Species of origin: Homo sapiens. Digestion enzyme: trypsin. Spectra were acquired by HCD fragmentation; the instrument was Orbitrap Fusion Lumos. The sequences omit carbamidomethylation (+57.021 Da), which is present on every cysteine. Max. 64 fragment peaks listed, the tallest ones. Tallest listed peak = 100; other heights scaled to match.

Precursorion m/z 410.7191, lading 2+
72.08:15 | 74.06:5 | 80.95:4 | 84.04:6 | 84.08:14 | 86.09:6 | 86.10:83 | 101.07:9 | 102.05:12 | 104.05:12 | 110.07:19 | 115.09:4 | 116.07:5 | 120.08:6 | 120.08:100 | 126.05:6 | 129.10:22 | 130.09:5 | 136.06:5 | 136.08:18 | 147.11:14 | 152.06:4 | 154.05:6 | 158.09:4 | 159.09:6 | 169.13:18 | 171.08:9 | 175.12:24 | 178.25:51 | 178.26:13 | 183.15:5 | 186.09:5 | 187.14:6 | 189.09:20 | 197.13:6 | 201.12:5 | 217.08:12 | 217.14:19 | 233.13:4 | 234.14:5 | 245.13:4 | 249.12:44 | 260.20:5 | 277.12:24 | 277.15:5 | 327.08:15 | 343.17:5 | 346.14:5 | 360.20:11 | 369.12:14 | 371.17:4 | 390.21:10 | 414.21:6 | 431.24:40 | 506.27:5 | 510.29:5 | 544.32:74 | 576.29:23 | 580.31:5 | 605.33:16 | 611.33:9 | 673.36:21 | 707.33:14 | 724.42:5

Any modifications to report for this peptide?
The answer is no.

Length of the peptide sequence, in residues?
Residues: 7.

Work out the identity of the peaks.
Imm-E-H2O at 84.04; Imm-L/I at 86.10; Imm-Q at 101.07; Imm-E at 102.05; Imm-F at 120.08; y1-NH3 at 158.09; y1 at 175.12; a2 at 249.12; b2 at 277.12; y3-NH3 at 343.17; y3 at 360.20; y4-NH3 at 414.21; y4 at 431.24; y5 at 544.32; y6 at 673.36

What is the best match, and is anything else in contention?
FEIAQGR
Certainty: very high, 99%

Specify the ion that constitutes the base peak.
Assignment for m/z 120.08: Imm-F, i.e. the immonium ion of phenylalanine.